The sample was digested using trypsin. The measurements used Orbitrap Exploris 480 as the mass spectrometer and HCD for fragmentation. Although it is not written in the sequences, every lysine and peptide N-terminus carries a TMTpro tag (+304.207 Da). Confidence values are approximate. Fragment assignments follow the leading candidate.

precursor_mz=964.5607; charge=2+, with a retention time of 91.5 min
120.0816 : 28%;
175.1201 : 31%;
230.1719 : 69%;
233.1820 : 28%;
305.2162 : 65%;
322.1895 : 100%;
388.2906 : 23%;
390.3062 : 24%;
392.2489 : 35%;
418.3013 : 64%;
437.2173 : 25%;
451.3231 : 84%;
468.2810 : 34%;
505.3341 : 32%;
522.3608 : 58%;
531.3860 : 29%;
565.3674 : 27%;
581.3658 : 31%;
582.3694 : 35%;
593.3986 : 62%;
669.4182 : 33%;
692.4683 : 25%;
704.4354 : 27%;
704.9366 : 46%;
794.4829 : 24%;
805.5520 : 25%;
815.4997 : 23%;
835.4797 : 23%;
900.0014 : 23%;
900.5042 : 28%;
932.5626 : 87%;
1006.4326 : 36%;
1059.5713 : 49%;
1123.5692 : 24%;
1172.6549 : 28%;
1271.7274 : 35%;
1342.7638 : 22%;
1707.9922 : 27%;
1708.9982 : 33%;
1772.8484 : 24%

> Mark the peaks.
451.32 [y1], 522.36 [y2], 593.40 [y3], 692.47 [y4], 805.55 [y5], 392.25 [b1], 505.33 [b2], 1123.57 [b8], 815.50 [b6-CH4SO], 1059.57 [b8-CH4SO], 1172.65 [b9-CH4SO], 1271.73 [b10-CH4SO], 1342.76 [b11-CH4SO], 932.56 [precursor-CH4SO++], 305.22 [cleaved tag]

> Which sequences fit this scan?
{"SLGM[Oxidation]AVEDLVAAK": "99%"}

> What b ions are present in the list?
b1, b2 and b8.